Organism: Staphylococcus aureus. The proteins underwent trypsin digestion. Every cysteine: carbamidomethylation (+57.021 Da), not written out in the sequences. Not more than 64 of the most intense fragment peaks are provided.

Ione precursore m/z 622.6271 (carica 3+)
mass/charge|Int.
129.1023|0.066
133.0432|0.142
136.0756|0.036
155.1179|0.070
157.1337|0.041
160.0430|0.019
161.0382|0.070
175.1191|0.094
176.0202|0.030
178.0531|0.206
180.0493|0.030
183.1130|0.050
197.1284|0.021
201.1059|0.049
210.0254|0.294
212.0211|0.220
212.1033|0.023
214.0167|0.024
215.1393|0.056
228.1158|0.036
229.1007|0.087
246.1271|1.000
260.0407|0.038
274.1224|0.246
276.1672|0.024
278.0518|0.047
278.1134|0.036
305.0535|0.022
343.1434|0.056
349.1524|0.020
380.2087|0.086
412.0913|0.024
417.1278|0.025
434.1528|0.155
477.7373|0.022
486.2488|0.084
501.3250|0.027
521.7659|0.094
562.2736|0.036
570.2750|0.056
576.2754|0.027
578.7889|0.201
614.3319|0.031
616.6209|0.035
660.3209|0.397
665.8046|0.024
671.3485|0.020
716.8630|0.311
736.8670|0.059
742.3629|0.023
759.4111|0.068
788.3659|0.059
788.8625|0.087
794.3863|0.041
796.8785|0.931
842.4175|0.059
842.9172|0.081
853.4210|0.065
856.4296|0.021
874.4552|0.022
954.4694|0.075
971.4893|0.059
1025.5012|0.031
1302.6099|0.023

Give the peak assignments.
133.0432 [a1], 136.0756 [imm(Y)], 175.1191 [y1], 246.1271 [a2], 274.1224 [b2], 278.1134 [internal-YN], 349.1524 [internal-YNA], 380.2087 [y6^2+], 434.1528 [b3], 477.7373 [y8-NH3^2+], 486.2488 [y8^2+], 501.3250 [y4], 521.7659 [y9^2+], 570.2750 [y10-NH3^2+], 578.7889 [y10^2+], 616.6209 [precursor-H2O^3+], 660.3209 [y11^2+], 716.8630 [y12^2+], 759.4111 [y6], 788.3659 [y13-NH3^2+], 788.8625 [y13-NH3^2+ isotope], 796.8785 [y13^2+], 853.4210 [y14^2+], 856.4296 [y7-H2O], 954.4694 [y8-NH3], 971.4893 [y8], 1025.5012 [y9-NH3], 1302.6099 [y11-NH3]

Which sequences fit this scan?
CICLYNAPDEEAVRR (99%)

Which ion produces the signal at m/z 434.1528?
Peak m/z 434.1528 -> b3: the first 3 residues (CIC), charge 1+.

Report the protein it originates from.
Alpha-helical coiled-coil protein (srpF, A0AAN1ZQ61), residues 141 to 155; number of other genes with the same peptide: 5.

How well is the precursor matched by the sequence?
The theoretical m/z is 622.6259, which gives an error of +1.9 ppm.

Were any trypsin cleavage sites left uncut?
Missed after R14; count 1.